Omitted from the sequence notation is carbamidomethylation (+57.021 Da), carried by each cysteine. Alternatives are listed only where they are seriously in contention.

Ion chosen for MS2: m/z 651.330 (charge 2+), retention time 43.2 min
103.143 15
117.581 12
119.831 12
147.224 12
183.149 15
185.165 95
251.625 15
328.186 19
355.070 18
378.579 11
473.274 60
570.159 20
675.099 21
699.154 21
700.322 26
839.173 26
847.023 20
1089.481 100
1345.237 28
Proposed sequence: VIDLCNNPQTK
Assignment confidence: 90%
PTMs: only the fixed ones
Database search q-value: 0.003
From protein: UDP-glucose:glycoprotein glucosyltransferase (Uggt, Q09332)
Organism: Drosophila melanogaster
Precursor neutral mass: 1300.645 Da
Matched peaks:
- 185.165: a2
- 328.186: b3
- 473.274: y4
- 1089.481: y9

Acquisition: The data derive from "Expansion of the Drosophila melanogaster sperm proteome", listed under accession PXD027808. Sample source (organism): Drosophila melanogaster. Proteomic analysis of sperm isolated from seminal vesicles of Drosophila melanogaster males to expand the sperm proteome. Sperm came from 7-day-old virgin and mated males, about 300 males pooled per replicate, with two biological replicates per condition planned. Cleaved with trypsin. What were the spectra measured on? Q Exactive.